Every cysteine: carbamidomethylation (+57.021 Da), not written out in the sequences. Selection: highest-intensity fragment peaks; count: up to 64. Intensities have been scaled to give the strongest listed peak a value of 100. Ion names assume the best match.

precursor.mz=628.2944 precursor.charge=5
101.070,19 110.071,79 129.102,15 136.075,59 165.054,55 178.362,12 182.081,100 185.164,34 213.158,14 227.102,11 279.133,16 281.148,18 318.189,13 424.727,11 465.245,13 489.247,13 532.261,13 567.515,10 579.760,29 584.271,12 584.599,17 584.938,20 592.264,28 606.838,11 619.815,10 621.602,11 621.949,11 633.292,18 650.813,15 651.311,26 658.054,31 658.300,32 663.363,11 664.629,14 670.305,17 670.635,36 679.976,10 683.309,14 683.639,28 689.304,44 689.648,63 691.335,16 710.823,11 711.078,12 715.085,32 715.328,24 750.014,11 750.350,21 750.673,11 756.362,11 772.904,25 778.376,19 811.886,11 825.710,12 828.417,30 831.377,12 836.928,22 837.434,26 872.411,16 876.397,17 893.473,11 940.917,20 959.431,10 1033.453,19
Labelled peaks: y1 +Y 182.081, y2 +V 281.148, y7 872.411, y8 +S 959.431, y22+++ 825.710, b5 663.363, b7++ +GQ 424.727, b8++ +E 489.247, b11++ +Q[+0.9840]GH 650.813, b14++ +HGQ 811.886, b15++ +E 876.397, b15+++ 584.599, b16++ +E 940.917, b17+++ +Q 670.305, b18++ +G 1033.453, b18+++ 689.304, b22+++ 831.377, b12-NH3++ 710.823, internal HVEV 465.245, internal PEHVEV 691.335, imm(Q) 101.070, imm(H) 110.071, imm(Y) 136.075, b15+++ iso1 584.938, b17+++ iso1 670.635
What it could be:
* RQQLHGQEQ[+0.9840]GHHGQEEQGLSPEHVEVY (prob. 0.70)
* RQQLHGQEQGHHGQ[+0.9840]EEQGLSPEHVEVY (prob. 0.20)
Species: Homo sapiens; Neutral mass: 3136.436 Da

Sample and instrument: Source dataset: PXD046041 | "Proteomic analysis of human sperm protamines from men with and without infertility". Sample species: Homo sapiens. Experimental condition: material: sperm; extract: acid-extracted protamines, gel bands of protamine 1 and 2. The digesting enzyme was chymotrypsin. Mass spectrometer: Orbitrap Fusion Lumos.